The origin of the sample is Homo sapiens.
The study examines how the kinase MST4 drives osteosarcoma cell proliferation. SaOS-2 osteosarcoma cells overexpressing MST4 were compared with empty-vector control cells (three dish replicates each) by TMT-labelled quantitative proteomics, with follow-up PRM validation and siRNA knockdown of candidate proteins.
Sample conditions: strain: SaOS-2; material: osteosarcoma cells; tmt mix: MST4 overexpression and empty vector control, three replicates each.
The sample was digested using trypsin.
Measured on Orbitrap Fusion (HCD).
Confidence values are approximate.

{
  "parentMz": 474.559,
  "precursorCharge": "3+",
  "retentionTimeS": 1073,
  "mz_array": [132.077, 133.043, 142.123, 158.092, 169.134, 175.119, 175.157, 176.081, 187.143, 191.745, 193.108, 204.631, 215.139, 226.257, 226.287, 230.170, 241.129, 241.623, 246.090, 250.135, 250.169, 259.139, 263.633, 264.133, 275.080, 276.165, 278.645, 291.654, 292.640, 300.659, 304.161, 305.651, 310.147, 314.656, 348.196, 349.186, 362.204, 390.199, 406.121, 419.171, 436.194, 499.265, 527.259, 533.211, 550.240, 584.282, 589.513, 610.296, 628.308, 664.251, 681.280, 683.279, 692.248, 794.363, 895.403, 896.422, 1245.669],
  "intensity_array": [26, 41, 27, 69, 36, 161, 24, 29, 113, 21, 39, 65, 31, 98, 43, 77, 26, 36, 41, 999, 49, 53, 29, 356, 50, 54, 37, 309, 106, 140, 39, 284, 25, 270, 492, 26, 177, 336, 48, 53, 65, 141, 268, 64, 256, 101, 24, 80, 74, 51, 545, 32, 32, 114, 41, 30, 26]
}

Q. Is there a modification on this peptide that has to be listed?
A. Yes. Present: a TMT 6/10/11-plex tag on the N-terminus, carbamidomethylation on C1 and carbamidomethylation on C7.

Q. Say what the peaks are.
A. {"y1+": 175.12, "y2+": 276.17, "y3+": 436.19, "y4+": 550.24, "y5+": 681.28, "y6+": 794.36, "y7+": 895.40, "b1+": 390.20, "b2+": 527.26, "b2++": 264.13, "b3+": 628.31, "b3++": 314.66, "y1-NH3+": 158.09, "y2-NH3+": 259.14, "y3-NH3+": 419.17, "y4-NH3+": 533.21, "y5-NH3+": 664.25, "b3-H2O+": 610.30, "b3-H2O++": 305.65, "a1+": 362.20, "a2+": 499.27, "TI-CO internal": 187.14, "TI internal": 215.14, "MN internal": 246.09, "NC[Carbamidomethyl] internal": 275.08, "MNC[Carbamidomethyl] internal": 406.12, "immonium C(cam)": 133.04, "intact tag": 230.17}

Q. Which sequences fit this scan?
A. [TMT6plex]-C[Carbamidomethyl]HTIMNC[Carbamidomethyl]TR (confidence 99%)

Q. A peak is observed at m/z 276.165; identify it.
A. m/z 276.165, ion y2+, the last 2 residues (TR), charge 1+.

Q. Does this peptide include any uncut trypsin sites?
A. None were missed.

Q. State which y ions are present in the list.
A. y1, y2, y3, y4, y5, y6 and y7.